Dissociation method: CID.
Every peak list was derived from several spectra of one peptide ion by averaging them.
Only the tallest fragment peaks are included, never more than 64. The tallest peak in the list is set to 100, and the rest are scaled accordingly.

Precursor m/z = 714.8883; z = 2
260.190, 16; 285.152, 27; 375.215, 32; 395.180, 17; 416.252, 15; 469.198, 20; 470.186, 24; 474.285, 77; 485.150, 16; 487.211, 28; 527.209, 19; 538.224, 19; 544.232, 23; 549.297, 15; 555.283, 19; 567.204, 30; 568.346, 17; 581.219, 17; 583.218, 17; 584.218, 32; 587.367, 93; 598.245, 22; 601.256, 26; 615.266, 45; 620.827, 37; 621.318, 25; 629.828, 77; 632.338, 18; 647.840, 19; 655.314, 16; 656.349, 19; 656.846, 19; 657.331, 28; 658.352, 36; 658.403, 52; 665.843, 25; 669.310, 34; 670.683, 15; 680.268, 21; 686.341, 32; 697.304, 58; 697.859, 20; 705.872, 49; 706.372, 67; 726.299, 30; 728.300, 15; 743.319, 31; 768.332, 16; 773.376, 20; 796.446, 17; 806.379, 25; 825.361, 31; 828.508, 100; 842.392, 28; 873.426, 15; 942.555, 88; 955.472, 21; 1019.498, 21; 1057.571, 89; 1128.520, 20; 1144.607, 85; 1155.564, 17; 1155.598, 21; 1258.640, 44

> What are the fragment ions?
{"260.190": "y2", "375.215": "y3", "474.285": "y4", "587.367": "y5", "658.403": "y6", "828.508": "y8", "942.555": "y9", "1057.571": "y10", "1144.607": "y11", "1258.640": "y12", "629.828": "y12++", "285.152": "b3", "487.211": "b5", "601.256": "b6", "842.392": "b9", "955.472": "b10", "620.827": "y12-H2O++", "621.318": "y12-NH3++", "656.349": "y13-H2O++", "469.198": "b5-H2O", "470.186": "b5-NH3", "584.218": "b6-NH3", "697.304": "b7-NH3", "825.361": "b9-NH3", "705.872": "p-H2O++", "706.372": "p-NH3++", "656.846": "y13-H2O++ 13C"}

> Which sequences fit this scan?
VANSDNLGAIVDIK
ID confidence: 99%